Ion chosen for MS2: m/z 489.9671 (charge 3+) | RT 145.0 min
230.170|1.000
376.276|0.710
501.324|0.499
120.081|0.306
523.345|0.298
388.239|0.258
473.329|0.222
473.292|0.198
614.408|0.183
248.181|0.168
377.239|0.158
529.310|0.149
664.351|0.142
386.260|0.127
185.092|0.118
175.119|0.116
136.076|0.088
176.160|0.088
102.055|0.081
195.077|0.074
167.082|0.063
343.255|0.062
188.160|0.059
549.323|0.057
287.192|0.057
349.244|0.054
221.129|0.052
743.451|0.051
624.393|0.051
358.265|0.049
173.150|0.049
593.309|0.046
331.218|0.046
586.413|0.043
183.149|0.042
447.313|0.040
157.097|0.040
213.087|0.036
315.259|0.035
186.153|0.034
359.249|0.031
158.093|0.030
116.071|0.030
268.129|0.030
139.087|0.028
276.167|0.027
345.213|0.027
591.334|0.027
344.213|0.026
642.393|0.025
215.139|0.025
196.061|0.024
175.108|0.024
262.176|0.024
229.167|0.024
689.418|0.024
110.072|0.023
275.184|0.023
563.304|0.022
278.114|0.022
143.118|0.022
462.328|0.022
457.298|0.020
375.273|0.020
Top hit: (tmt)-TGIIETTFK(tmt)
Match confidence: very high, 99%
Formula: C62[13C]8H116N12[15N]2O19
Calculated monoisotopic mass: 1466.8750 Da
Mass error: +3.0 ppm
Backbone bonds with an ion: 8 of 8
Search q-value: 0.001
Neutral mass: 1466.879 Da
Fragment matches:
mz,ion
376.276,y1
523.345,y2
262.176,y2(2+)
624.393,y3
331.218,b1
388.239,b2
501.324,b3
614.408,b4
743.451,b5
358.265,y1-18
359.249,y1-17
473.329,a3
586.413,a4
102.055,Imm-E
120.081,Imm-F
230.170,whole tag

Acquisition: The digesting enzyme was trypsin. Acquisition details: instrument Q Exactive HF, fragmentation HCD.